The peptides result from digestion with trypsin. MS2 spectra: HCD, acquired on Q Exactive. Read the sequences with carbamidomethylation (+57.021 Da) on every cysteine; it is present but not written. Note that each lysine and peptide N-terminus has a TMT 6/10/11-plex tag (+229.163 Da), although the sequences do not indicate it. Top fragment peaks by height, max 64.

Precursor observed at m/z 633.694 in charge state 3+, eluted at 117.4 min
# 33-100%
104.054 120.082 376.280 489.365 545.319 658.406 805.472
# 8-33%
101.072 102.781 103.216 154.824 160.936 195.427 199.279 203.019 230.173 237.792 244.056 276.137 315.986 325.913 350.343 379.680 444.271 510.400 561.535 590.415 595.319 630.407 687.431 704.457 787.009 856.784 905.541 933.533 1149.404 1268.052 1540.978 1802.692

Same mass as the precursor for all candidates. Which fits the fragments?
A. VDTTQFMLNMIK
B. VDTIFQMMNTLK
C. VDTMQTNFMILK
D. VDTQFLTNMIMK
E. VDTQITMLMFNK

Final answer: B, VDTIFQMMNTLK.

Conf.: 0.99
What each peak is: 101.072 [immonium Q]; 104.054 [immonium M]; 120.082 [immonium F]; 230.173 [cleaved tag]; 276.137 [int FQ]; 376.280 [y1]; 444.271 [b2]; 489.365 [y2]; 545.319 [b3]; 590.415 [y3]; 630.407 [a4]; 658.406 [b4]; 687.431 [y4-NH3]; 704.457 [y4]; 805.472 [b5]; 905.541 [a6]; 933.533 [b6]